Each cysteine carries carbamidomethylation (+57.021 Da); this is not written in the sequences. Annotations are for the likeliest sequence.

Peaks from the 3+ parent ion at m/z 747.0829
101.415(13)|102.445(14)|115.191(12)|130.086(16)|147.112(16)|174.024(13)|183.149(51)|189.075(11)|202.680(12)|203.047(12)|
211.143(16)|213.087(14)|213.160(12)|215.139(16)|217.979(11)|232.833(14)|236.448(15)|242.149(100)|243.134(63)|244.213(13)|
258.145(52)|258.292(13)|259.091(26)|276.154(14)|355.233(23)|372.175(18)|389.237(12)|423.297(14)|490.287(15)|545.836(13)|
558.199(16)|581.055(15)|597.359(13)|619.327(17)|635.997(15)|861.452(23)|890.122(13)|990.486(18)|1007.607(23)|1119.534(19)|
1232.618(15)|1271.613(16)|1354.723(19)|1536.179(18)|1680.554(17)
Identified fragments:
- y1 +K, 147.112
- y2 +E, 276.154
- y3 +I, 389.237
- y4 +T, 490.287
- y5 +E, 619.327
- y7 +IE, 861.452
- y8 +E, 990.486
- y9 +E, 1119.534
- y10 +I, 1232.618
- b2 +IQ, 242.149
- b3 +I, 355.233
- b5 +LE, 597.359
- b9, 1007.607
- y1-NH3, 130.086
- y2-H2O, 258.145
- internal-PI-CO, 183.149
- internal-PI, 211.143
- internal-IV, 213.160
- internal-TI, 215.139
- internal-LE, 243.134
- internal-EE, 259.091
- internal-IEE, 372.175
- internal-PIVI, 423.297
Proposed peptide: IQILETPIVIEEIEETIEK
Est. probability: 0.99
Could also be: none
Modified residues: none; Chemical formula: C101H171N21O35; Share of listed intensity explained: 66%; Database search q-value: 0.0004; Neutral mass: 2238.227 Da; Stretches of unproven order: I1-Q2, L4-E5, T6-V9, I13-E14

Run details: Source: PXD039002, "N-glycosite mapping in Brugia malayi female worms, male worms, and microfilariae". Organism of origin: Brugia malayi. Worm lysis in SDS/DTT, FASP trypsin digestion, optional Fbs1-GYR N-glycopeptide enrichment, PNGase F deglycosylation in 18O water; nanoLC C18 (Aurora 25 cm) 180 min gradient, Q Exactive, top-10 stepped-energy HCD, technical triplicates. Sample conditions: material: whole worms; time: adult female; treatment: PNGase F deglycosylation in 18O water; extract: total tryptic peptides (no enrichment). The proteins underwent trypsin digestion. Fragmentation: HCD; instrument: Q Exactive.